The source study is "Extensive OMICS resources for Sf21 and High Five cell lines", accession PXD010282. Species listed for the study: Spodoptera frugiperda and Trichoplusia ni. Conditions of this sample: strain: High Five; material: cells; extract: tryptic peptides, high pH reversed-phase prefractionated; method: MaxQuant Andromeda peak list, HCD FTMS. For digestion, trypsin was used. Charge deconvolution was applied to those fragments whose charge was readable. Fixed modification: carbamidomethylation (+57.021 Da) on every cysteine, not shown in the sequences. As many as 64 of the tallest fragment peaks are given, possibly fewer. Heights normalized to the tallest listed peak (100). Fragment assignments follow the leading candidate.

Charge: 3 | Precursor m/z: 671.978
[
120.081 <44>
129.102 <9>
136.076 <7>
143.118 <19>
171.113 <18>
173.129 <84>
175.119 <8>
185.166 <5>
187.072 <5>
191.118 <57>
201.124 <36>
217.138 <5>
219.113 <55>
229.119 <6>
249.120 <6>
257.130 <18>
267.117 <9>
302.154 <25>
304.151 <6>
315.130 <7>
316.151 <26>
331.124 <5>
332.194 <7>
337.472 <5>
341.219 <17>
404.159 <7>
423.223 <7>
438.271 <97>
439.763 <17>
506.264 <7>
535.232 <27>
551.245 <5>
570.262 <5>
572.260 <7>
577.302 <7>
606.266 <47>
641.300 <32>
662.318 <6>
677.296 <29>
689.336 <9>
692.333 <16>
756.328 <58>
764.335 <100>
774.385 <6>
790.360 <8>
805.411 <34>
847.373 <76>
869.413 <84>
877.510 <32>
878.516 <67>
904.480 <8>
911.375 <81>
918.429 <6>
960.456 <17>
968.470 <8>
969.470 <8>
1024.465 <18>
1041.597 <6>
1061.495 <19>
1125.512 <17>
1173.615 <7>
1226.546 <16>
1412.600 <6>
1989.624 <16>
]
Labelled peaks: 423.22 y3 +FEK, 570.26 y4 +M[Oxidation], 641.30 y5 +A, 756.33 y6 +D, 869.41 y7 +L, 968.47 y8 +V, 201.12 b2 +SL, 316.15 b3 +D, 129.10 y1-18, 506.26 y4-64, 577.30 y5-64, 805.41 y7-64, 904.48 y8-64, 173.13 a2, 315.13 internal DAQ, 341.22 internal QVL, 404.16 internal QQM[Oxidation], 120.08 imm. F, 969.47 y8+i
Top candidate: SLDAQQM[Oxidation]QQVLDAM[Oxidation]FEK
Reliability: very high
Modifications: oxidation on M7 and oxidation on M14
Chemical formula: C84H136N22O31S2
Calculated monoisotopic mass: 2012.9183 Da
Explained intensity: 32%
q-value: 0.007
Neutral mass: 2012.912 Da
Residues the ladder does not order: S1-L2, A4-Q9, F15-K17